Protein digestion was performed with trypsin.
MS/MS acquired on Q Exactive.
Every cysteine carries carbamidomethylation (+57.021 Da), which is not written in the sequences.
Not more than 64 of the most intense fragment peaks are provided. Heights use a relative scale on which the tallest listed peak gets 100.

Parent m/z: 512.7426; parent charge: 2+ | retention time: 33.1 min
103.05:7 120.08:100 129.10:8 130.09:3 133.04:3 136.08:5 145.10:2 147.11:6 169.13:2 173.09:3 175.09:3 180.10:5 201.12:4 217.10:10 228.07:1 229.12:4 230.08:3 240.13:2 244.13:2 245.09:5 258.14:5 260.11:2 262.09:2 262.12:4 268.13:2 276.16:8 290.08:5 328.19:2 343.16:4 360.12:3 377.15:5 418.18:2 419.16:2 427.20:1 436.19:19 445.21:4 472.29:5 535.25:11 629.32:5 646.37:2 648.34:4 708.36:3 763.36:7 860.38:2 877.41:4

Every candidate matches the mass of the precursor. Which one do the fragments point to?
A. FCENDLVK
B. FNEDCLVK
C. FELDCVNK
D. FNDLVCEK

FNDLVCEK, candidate D. b and y ions that find a matching peak: 2 for A, 4 for B, 2 for C and 10 for D.

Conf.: 0.99
Fragment annotation: y1 +K (147.11), y2 +E (276.16), y3 +C (436.19), y4 +V (535.25), y4(2+) (268.13), y5 +L (648.34), y6 +D (763.36), y7 +N (877.41), b2 +FN (262.12), b3 +D (377.15), y1-H2O (129.10), y1-NH3 (130.09), y2-H2O (258.14), y3-H2O (418.18), y3-NH3 (419.16), y7-NH3 (860.38), b2-NH3 (245.09), b3-NH3 (360.12), internal DL-CO (201.12), internal DL (229.12), internal ND (230.08), internal VC (260.11), internal CE-CO (262.09), internal CE (290.08), internal DLV (328.19), internal NDL (343.16), immonium F (120.08), immonium C(cam) (133.04)